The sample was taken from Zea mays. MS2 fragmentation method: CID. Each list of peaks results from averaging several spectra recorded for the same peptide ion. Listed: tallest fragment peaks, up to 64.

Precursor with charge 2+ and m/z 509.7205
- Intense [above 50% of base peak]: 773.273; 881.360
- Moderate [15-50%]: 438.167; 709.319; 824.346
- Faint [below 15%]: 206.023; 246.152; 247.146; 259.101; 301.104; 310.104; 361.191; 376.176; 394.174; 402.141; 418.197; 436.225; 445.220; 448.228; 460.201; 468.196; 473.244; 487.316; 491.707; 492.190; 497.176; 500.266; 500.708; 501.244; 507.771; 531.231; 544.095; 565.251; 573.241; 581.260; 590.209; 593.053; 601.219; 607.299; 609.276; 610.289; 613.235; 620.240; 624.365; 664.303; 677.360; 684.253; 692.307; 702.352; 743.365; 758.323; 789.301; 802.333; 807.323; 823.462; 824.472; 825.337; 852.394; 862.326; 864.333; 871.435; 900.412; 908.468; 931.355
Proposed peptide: HGDQYGN[+0.9840]AR, confident
Modified residues: deamidation on N7
Chemical formula: C41H59N15O16
Theoretical neutral mass: 1017.4264 Da
Backbone bonds with an ion: 6 of 8
From protein: DIMBOA UDP-glucosyltransferase BX8 (Bx8, Q8W2B7)
Location: 379-387
Species: Zea mays
Identified fragments:
  246.15 y2
  418.20 y4
  438.17 b4
  500.71 precursor-H2O++
  573.24 a5
  581.26 y5
  601.22 b5
  709.32 y6
  773.27 b7
  807.32 y7-NH3
  824.35 y7
  825.34 y7 M+1
  864.33 y8-NH3
  881.36 y8